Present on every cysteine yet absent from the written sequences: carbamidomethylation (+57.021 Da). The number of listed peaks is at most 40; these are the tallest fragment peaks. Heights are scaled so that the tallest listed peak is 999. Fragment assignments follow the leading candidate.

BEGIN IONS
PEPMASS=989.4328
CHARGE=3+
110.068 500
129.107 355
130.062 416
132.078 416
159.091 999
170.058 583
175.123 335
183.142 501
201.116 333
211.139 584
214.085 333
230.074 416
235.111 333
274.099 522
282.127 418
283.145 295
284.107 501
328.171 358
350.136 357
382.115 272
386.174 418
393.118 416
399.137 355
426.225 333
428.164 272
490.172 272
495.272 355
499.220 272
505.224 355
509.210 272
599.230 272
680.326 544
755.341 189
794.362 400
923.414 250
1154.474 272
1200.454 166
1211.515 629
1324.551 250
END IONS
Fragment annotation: 159.091 [imm W] | 284.107 [b2-NH3] | 399.137 [b3-NH3] | 505.224 [internal-NGFW] | 680.326 [y5] | 794.362 [y6] | 923.414 [y7] | 1154.474 [y9] | 1211.515 [y10] | 1324.551 [y11]
Sequences that fit:
#1 WNDGVSFPIQSGHGCLGCAENGFWDR	0.60

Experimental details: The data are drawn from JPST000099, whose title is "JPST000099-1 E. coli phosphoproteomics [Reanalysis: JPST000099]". Organism of origin: Escherichia coli. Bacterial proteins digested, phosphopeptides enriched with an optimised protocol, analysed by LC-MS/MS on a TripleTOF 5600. The peptides come from proteins digested with trypsin. Spectra were acquired on TripleTOF 5600.